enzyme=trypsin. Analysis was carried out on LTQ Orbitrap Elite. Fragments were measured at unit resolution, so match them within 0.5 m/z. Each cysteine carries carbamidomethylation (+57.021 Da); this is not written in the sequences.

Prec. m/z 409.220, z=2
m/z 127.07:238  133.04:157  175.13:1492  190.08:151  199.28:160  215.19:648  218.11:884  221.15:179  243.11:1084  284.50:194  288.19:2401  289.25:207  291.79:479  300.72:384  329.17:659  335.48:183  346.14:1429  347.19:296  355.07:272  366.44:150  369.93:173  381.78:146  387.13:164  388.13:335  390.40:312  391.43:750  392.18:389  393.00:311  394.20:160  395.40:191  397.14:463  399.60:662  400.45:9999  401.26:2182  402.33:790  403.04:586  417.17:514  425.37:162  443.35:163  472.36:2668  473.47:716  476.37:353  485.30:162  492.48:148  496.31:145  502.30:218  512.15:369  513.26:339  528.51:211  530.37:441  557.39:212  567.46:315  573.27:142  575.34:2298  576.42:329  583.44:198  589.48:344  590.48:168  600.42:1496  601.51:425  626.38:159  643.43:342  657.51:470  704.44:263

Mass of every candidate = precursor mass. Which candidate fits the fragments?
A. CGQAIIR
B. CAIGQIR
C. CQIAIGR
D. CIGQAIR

The answer is CGQAIIR, option A.

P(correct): 99%
Annotation:
y1: 175.13
b2: 218.11
y2: 288.19
y5++: 300.72
b3: 346.14
precursor-H2O++: 400.45
y3: 401.26
y3 13C: 402.33
b4: 417.17
y4: 472.36
y4 13C: 473.47
a5: 502.30
b5: 530.37
y5: 600.42
y5 13C: 601.51
b6: 643.43
y6: 657.51